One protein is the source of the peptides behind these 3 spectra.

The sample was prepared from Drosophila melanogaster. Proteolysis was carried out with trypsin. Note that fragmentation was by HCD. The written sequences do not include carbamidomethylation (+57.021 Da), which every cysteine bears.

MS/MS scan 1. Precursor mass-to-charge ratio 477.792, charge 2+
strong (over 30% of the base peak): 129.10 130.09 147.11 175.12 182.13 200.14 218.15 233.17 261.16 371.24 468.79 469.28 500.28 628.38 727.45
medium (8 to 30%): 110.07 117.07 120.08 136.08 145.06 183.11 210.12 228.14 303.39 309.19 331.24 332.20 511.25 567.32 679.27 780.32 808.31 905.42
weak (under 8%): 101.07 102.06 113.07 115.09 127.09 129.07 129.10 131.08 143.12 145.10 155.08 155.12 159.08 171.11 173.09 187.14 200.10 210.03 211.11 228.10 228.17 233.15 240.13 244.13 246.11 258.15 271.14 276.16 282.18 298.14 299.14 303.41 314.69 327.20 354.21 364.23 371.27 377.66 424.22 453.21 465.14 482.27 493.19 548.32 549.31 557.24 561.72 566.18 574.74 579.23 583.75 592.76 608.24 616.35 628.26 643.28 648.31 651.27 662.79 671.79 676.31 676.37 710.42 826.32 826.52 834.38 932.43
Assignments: a1 = 101.07 | immonium E = 102.06 | y1 = 175.12 | a2 = 200.14 | b2-H2O = 210.12 | b2-NH3 = 211.11 | b2 = 228.14 | b3-H2O = 309.19 | y5++ = 314.69 | b3 = 327.20 | b6-H2O++ = 332.20 | y3-NH3 = 354.21 | y6++ = 364.23 | y3 = 371.24 | precursor-H2O++ = 468.79 | precursor-NH3++ = 469.28 | y4-H2O = 482.27 | y4 = 500.28 | b5-NH3 = 567.32 | y5 = 628.38 | y6-NH3 = 710.42 | y6 = 727.45 | y7 = 826.52
Best match: QVVKEPVR - near certain

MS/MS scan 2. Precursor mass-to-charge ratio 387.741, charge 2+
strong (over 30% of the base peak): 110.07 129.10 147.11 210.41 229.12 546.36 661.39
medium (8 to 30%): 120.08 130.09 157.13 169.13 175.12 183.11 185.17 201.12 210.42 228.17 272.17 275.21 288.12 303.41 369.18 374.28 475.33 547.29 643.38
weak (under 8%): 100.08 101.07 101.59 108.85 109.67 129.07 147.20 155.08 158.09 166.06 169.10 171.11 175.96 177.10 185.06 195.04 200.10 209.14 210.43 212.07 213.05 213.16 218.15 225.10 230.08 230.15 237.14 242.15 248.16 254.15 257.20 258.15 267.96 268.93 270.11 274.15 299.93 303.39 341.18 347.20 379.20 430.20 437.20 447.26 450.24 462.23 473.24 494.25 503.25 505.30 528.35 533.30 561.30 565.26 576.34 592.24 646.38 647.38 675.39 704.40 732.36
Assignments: y1-H2O = 129.10 | y1-NH3 = 130.09 | y1 = 147.11 | a2 = 201.12 | b2 = 229.12 | y2-H2O = 257.20 | internal DAT-H2O = 270.11 | y2 = 275.21 | internal DAT = 288.12 | y3 = 374.28 | y4 = 475.33 | y5-H2O = 528.35 | y5 = 546.36 | y6-H2O = 643.38 | y6 = 661.39
Best match: IDATVKK - near certain

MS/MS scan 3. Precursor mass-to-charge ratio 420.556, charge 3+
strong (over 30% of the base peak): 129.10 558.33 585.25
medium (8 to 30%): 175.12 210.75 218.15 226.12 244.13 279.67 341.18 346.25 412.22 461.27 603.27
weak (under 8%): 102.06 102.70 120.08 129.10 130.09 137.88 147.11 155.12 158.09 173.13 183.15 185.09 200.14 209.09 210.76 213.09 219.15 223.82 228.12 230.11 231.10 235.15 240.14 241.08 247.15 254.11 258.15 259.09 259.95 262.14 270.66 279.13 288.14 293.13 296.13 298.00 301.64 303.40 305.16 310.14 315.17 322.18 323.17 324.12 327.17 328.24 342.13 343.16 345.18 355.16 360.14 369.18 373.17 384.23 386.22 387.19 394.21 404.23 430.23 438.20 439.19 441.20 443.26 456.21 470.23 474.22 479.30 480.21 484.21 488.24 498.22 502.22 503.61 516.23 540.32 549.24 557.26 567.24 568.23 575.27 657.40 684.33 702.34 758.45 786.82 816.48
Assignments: immonium E = 102.06 | y1-H2O = 129.10 | y1-NH3 = 130.09 | y1 = 147.11 | internal PD-CO = 185.09 | y2-H2O = 200.14 | internal PD = 213.09 | y2 = 218.15 | b2-H2O = 226.12 | internal ET = 231.10 | internal KE-H2O = 240.14 | internal EE-H2O = 241.08 | b2 = 244.13 | internal KE = 258.15 | internal EE = 259.09 | y5-H2O++ = 270.66 | y5++ = 279.67 | b5-H2O++ = 293.13 | internal DKA = 315.17 | y3-H2O = 328.24 | internal PDK = 341.18 | internal EET-H2O = 342.13 | a3 = 345.18 | y3 = 346.25 | b3-H2O = 355.16 | internal EET = 360.14 | internal KEE-H2O = 369.18 | b3 = 373.17 | internal KEE = 387.19 | internal PDKA = 412.22 | y4-H2O = 443.26 | y4 = 461.27 | a4 = 474.22 | b4-H2O = 484.21 | internal KEET = 488.24 | b4 = 502.22 | y5-H2O = 540.32 | y5 = 558.33 | a5 = 575.27 | b5-H2O = 585.25 | b5 = 603.27 | y6 = 657.40 | b6-H2O = 684.33 | b6 = 702.34 | y7 = 758.45
Best match: DKEETVPDKAK - near certain

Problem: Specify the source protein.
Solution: Mitochondrial proton/calcium exchanger protein (Letm1, P91927).

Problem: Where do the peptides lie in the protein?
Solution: IDATVKK (102-108), QVVKEPVR (607-614), DKEETVPDKAK (881-891).

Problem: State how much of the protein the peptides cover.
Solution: 3% of the protein: 26 of 1013 residues.